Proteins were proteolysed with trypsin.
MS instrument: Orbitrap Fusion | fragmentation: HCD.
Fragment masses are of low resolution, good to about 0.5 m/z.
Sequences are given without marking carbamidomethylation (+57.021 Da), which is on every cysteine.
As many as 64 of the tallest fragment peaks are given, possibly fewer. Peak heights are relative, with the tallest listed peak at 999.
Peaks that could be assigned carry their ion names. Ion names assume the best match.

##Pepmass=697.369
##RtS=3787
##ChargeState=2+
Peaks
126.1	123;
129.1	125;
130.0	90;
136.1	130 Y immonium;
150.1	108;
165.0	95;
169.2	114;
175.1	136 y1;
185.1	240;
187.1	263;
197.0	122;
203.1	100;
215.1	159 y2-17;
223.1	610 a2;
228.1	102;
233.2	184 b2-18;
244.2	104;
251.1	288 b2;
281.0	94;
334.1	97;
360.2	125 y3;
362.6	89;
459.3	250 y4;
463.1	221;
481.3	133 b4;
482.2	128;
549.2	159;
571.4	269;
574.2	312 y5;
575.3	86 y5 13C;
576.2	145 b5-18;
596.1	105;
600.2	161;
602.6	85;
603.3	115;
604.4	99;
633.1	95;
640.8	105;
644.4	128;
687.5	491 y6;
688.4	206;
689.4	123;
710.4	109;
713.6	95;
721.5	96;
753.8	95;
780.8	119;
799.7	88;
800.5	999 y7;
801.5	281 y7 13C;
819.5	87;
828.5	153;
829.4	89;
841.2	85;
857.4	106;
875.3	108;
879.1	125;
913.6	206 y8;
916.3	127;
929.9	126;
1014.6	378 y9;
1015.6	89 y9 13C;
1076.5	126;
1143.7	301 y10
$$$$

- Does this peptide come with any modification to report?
  The answer is no.

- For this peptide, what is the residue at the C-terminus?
  Arginine, written R.

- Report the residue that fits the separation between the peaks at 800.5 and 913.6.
  The spacing of 113.1 matches leucine or isoleucine (L/I), whose residue mass is 113.1.

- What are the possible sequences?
  SYETILLDVQGR - confident, 99%

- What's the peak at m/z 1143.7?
  Ion y10 is the peak at m/z 1143.7: the last 10 residues (ETILLDVQGR), charge 1+.